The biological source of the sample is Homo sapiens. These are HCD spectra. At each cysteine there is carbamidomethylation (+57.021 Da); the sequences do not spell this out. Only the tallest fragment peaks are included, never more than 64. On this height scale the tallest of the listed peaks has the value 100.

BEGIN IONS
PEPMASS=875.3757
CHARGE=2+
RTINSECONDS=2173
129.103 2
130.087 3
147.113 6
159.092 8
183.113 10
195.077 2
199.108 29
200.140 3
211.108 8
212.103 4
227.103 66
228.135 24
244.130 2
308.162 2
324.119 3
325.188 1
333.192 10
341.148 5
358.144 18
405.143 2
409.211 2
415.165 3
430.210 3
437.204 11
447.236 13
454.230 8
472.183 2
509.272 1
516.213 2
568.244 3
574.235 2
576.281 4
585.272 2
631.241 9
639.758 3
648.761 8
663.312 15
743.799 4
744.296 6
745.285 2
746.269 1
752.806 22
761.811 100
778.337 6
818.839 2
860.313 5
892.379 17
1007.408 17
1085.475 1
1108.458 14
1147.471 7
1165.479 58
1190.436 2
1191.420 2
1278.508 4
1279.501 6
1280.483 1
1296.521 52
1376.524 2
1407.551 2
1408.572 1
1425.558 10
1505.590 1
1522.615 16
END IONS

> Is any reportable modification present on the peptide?
None.

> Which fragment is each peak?
761.811 y13++ | 227.103 internal PE | 1165.479 y10+ | 1296.521 y11+ | 199.108 internal PE-CO | 228.135 b2+ | 752.806 y13-H2O++ | 358.144 internal PEM | 892.379 y7+ | 1007.408 y8+ | 1522.615 y13+ | 663.312 y5+ | 1108.458 y9+ | 447.236 y3+ | 437.204 b4-NH3+ | 333.192 y2+ | 1425.558 y12+ | 631.241 internal PEMGTD | 211.108 b2-NH3+ | 159.092 Imm-W | 454.230 b4+ | 648.761 y11++ | 1147.471 y10-H2O+ | 778.337 y6+ | 147.113 y1+ | 1279.501 y11-NH3+ | 341.148 internal NPE | 212.103 internal NP | 576.281 y4+ | 1278.508 y11-H2O+ | 415.165 internal PEMG | 130.087 y1-NH3+ | 639.758 y11-H2O++ | 430.210 y3-NH3+ | 568.244 b5-NH3+ | 200.140 a2+ | 818.839 y14++ | 1407.551 y12-H2O+ | 585.272 b5+ | 129.103 y1-H2O+ | 405.143 internal MGTD | 516.213 internal PEMGT | 574.235 y10-H2O++ | 308.162 b3-NH3+ | 1505.590 y13-NH3+ | 325.188 b3+

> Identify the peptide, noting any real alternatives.
LNPEMGTDNDSENWK (confidence 0.99)

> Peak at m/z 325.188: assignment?
m/z 325.188 is identified as b3+, representing the first 3 residues (LNP), charge 1+.

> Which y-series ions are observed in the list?
y1, y2, y3, y4, y5, y6, y7, y8, y9, y10, y11, y12, y13 and y14.

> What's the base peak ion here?
The signal at m/z 761.811 corresponds to y13++, namely the last 13 residues (PEMGTDNDSENWK), charge 2+.